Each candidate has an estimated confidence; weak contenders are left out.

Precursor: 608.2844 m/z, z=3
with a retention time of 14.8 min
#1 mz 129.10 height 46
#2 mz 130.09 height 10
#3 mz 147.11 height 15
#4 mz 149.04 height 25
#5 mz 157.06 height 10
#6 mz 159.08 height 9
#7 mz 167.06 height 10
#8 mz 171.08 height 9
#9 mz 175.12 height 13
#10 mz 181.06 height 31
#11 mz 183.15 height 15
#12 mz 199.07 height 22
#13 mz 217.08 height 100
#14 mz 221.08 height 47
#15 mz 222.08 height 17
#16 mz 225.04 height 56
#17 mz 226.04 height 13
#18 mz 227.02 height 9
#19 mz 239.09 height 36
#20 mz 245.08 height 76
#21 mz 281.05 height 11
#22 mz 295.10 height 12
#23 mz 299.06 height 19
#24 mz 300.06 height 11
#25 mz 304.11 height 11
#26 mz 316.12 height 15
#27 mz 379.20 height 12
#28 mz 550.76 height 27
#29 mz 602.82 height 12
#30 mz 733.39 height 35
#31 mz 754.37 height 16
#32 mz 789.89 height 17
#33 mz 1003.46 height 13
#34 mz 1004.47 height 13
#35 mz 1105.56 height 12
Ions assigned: 129.10 [y1-H2O], 130.09 [y1-NH3], 147.11 [y1], 217.08 [a2], 245.08 [b2], 304.11 [STD internal], 316.12 [b3], 379.20 [y3], 602.82 [y10++], 733.39 [y6], 754.37 [y13++], 789.89 [y14++], 1105.56 [y9]
Assignment: DEASTDVDEKPKETMK
Match probability: 0.90
PTMs: none; Molecular formula: C74H123N19O32S; Theoretical neutral mass: 1821.8302 Da; Matched intensity: 47%; Bonds covered: 7 of 15; Taxon: Mus musculus; Termini: one end was not made by the enzyme

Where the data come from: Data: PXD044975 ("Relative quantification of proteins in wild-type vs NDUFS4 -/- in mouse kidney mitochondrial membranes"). This sample is of Mus musculus origin. Conditions of this sample: material: kidney mitochondrial membranes; genotype: wild type; health: healthy; time: age 4-5 weeks. Enzyme used for proteolysis: trypsin. MS instrument: Q Exactive HF | fragmentation: HCD.